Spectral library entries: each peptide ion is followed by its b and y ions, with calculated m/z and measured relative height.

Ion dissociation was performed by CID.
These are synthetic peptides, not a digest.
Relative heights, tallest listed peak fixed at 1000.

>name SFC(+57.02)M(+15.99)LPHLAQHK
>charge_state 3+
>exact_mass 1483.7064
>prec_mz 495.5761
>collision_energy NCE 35
# mass/charge	int	assignment
147.1128	2	y1
235.1077	95	b2
242.1373	1	y4(2+)
284.1717	3	y2
298.6794	3	y5(2+)
367.2088	9	y6(2+)
395.1384	15	b3
412.2303	2	y3
415.7352	30	y7(2+)
445.1884	8	b7(2+)
472.2773	28	y8(2+)
501.7304	1	b8(2+)
537.2490	4	b9(2+)
542.1738	4	b4
545.7949	107	y9(2+)
601.2783	6	b10(2+)
625.8102	1000	y10(2+)
655.2578	9	b5
699.3445	15	y11(2+)
733.4104	5	y6
830.4631	5	y7
943.5472	3	y8
1201.5493	1	b10
$$$$

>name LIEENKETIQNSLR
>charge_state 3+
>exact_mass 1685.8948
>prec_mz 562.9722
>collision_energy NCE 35
# mass/charge	int	assignment
175.1190	10	y1
188.1212	1	y3(2+)
227.1754	252	b2
245.1426	4	y4(2+)
288.2030	15	y2
309.1719	54	y5(2+)
356.2180	48	b3
364.2029	2	b6(2+)
365.7140	49	y6(2+)
375.2350	49	y3
416.2378	13	y7(2+)
428.7242	16	b7(2+)
479.2480	82	b8(2+)
480.7591	4	y8(2+)
485.2606	31	b4
489.2780	198	y4
535.7900	46	b9(2+)
544.8066	38	y9(2+)
599.8193	234	b10(2+)
601.8280	80	y10(2+)
617.3365	346	y5
656.8408	62	b11(2+)
666.3493	157	y11(2+)
700.3568	17	b12(2+)
727.3985	11	b6
730.8706	1000	y12(2+)
756.8989	10	b13(2+)
787.4127	77	y13(2+)
831.4683	19	y7
856.4411	20	b7
957.4888	85	b8
960.5109	12	y8
1070.5729	40	b9
1088.6058	1	y9
1198.6313	1	b10
1202.6488	1	y10
1312.6743	1	b11
$$$$

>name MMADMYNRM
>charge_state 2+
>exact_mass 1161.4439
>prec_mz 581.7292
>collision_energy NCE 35
# mass/charge	int	assignment
263.0883	333	b2
292.1365	2	y4(2+)
306.1594	46	y2
334.1254	159	b3
415.1702	49	y6(2+)
420.2024	220	y3
449.1523	185	b4
507.2037	222	b8(2+)
516.2090	143	y8(2+)
583.2657	1	y4
714.3062	250	y5
743.2561	85	b6
829.3331	333	y6
857.2991	34	b7
900.3702	1000	y7
1013.4001	52	b8
1031.4108	99	y8
$$$$

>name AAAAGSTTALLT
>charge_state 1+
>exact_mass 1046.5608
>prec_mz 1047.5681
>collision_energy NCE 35
# mass/charge	int	assignment
417.2708	2	y4
429.2092	4	b6
518.3184	6	y5
530.2569	11	b7
619.3661	6	y6
631.3046	30	b8
702.3417	89	b9
706.3981	3	y7
763.4196	9	y8
815.4258	457	b10
834.4567	20	y9
905.4938	17	y10
928.5098	1000	b11
976.5309	4	y11
$$$$

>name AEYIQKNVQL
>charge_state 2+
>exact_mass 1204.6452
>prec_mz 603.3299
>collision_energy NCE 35
# mass/charge	int	assignment
201.0870	27	b2
260.1605	113	y2
359.2289	128	y3
364.1503	133	b3
365.2163	30	y6(2+)
421.7584	3	y7(2+)
473.7533	183	b8(2+)
477.2344	160	b4
503.2900	116	y8(2+)
537.7825	1000	b9(2+)
567.8113	19	y9(2+)
729.4254	192	y6
733.3879	35	b6
842.5094	79	y7
847.4308	96	b7
946.4993	408	b8
1005.5728	55	y8
1074.5579	31	b9
$$$$

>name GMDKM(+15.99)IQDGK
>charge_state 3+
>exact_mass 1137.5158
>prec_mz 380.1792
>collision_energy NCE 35
# mass/charge	int	assignment
147.1128	8	y1
189.0692	129	b2
204.1343	52	y2
224.1135	7	y4(2+)
280.6556	10	y5(2+)
290.1169	12	b5(2+)
304.0962	27	b3
319.1612	46	y3
346.6589	41	b6(2+)
354.1733	15	y6(2+)
410.6882	50	b7(2+)
418.2207	89	y7(2+)
432.1911	9	b4
447.2198	63	y4
468.2017	82	b8(2+)
475.7342	1000	y8(2+)
496.7124	15	b9(2+)
541.2545	23	y9(2+)
560.3038	20	y5
579.2265	12	b5
692.3106	9	b6
707.3392	3	y6
835.4342	1	y7
$$$$

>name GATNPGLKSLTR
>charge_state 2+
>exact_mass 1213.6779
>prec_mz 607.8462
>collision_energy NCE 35
# mass/charge	int	assignment
175.1190	20	y1
230.1135	31	b3
276.1666	37	y2
344.1565	24	b4
359.2345	3	y6(2+)
370.2085	2	b8(2+)
387.7452	22	y7(2+)
389.2507	45	y3
436.2716	587	y8(2+)
441.2092	20	b5
476.2827	501	y4
493.2931	259	y9(2+)
498.2307	17	b6
520.7904	4	b11(2+)
543.8170	341	y10(2+)
579.3355	32	y11(2+)
604.3777	15	y5
611.3148	9	b7
717.4617	66	y6
739.4097	15	b8
774.4832	158	y7
826.4418	25	b9
871.5359	1000	y8
939.5258	15	b10
985.5789	72	y9
1040.5735	38	b11
1086.6266	17	y10
$$$$

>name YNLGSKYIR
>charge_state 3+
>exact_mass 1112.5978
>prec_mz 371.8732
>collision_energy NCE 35
# mass/charge	int	assignment
144.6051	1	y2(2+)
175.1190	25	y1
278.1135	197	b2
288.2030	66	y2
290.1843	20	y4(2+)
362.2110	3	y6(2+)
391.1976	34	b3
418.7531	9	y7(2+)
448.2191	11	b4
451.2664	113	y3
470.2504	2	b8(2+)
475.7745	1000	y8(2+)
535.2511	6	b5
579.3613	5	y4
663.3461	8	b6
666.3933	4	y5
723.4148	15	y6
826.4094	1	b7
836.4988	1	y7
939.4935	1	b8
$$$$

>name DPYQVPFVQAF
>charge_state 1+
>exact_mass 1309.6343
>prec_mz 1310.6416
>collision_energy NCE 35
# mass/charge	int	assignment
376.1503	1	b3
464.2504	13	y4
504.2089	43	b4
603.2773	211	b5
611.3188	4	y5
700.3301	21	b6
708.3715	1000	y6
807.4399	145	y7
847.3985	90	b7
935.4985	44	y8
946.4669	629	b8
1074.5255	425	b9
1098.5619	42	y9
1145.5626	585	b10
1195.6146	39	y10
$$$$

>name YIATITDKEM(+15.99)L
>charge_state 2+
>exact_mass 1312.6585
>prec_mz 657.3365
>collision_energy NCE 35
# mass/charge	int	assignment
277.1547	252	b2
279.1373	46	y2
326.1545	2	y5(2+)
348.1918	127	b3
408.1799	28	y3
433.2204	15	y7(2+)
449.2395	171	b4
453.7502	17	b8(2+)
483.7443	5	y8(2+)
518.2715	46	b9(2+)
519.2628	65	y9(2+)
536.2748	80	y4
562.3235	184	b5
575.8048	14	y10(2+)
591.7892	656	b10(2+)
651.3018	94	y5
663.3712	12	b6
752.3495	1000	y6
778.3981	50	b7
865.4335	281	y7
906.4931	111	b8
966.4812	273	y8
1035.5356	115	b9
1037.5183	577	y9
1150.6024	5	y10
1182.5710	36	b10
$$$$

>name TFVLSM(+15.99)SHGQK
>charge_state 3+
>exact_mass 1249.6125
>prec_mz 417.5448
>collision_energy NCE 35
# mass/charge	int	assignment
138.0893	1	y2(2+)
147.1128	2	y1
235.1295	1	y4(2+)
249.1234	131	b2
275.1714	1	y2
278.6455	2	y5(2+)
332.1928	5	y3
348.1918	26	b3
352.1632	4	y6(2+)
395.6793	54	y7(2+)
452.2213	181	y8(2+)
460.2207	1	b8(2+)
461.2758	7	b4
469.2518	3	y4
488.7315	1	b9(2+)
501.7555	1000	y9(2+)
548.3079	1	b5
552.7607	1	b10(2+)
556.2838	2	y5
575.2897	23	y10(2+)
695.3433	1	b6
703.3192	1	y6
790.3512	9	y7
903.4353	1	y8
$$$$

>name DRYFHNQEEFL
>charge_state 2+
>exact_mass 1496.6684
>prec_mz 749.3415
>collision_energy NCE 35
# mass/charge	int	assignment
272.1353	14	b2
279.1703	41	y2
360.1666	9	b5(2+)
408.2129	14	y3
417.1881	11	b6(2+)
435.1987	6	b3
481.2174	49	b7(2+)
532.2458	24	y8(2+)
537.2555	29	y4
545.7387	202	b8(2+)
582.2671	213	b4
610.2599	928	b9(2+)
665.3141	17	y5
683.7942	1000	b10(2+)
691.8280	145	y10(2+)
719.3260	293	b5
779.3570	43	y6
833.3689	109	b6
916.4159	76	y7
961.4275	78	b7
1063.4844	19	y8
1090.4701	72	b8
1219.5127	104	b9
1226.5476	16	y9
$$$$

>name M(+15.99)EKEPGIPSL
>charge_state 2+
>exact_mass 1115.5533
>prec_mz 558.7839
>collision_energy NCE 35
# mass/charge	int	assignment
219.1339	35	y2
277.0853	8	b2
316.1414	725	b5(2+)
316.1867	725	y3
401.1942	7	b7(2+)
405.1802	8	b3
429.2708	8	y4
449.7206	46	b8(2+)
486.2922	1	y5
493.2366	91	b9(2+)
534.2228	56	b4
583.3450	55	y6
631.2756	3	b5
688.2971	8	b6
712.3876	8	y7
801.3811	1000	b7
840.4825	22	y8
898.4339	1	b8
969.5251	1	y9
985.4659	8	b9
$$$$

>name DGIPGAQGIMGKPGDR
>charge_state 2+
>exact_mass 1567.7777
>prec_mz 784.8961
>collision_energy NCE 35
# mass/charge	int	assignment
286.1397	9	b3
290.1459	4	y2
383.1925	15	b4
437.2342	3	y8(2+)
440.2140	2	b5
444.2201	124	y4
465.7449	8	y9(2+)
511.2511	13	b6
529.7742	3	y10(2+)
563.2897	6	b12(2+)
565.2928	13	y11(2+)
572.3151	15	y5
629.3365	53	y6
639.3097	26	b7
642.3299	1000	y13(2+)
696.3311	9	b8
697.8403	3	b15(2+)
698.8719	46	y14(2+)
727.3826	314	y15(2+)
760.3770	93	y7
809.4152	22	b9
873.4611	3	y8
930.4825	68	y9
940.4557	11	b10
1058.5411	52	y10
1125.5721	19	b12
1186.5997	17	y12
1283.6525	85	y13
1394.6732	23	b15
1396.7366	2	y14
$$$$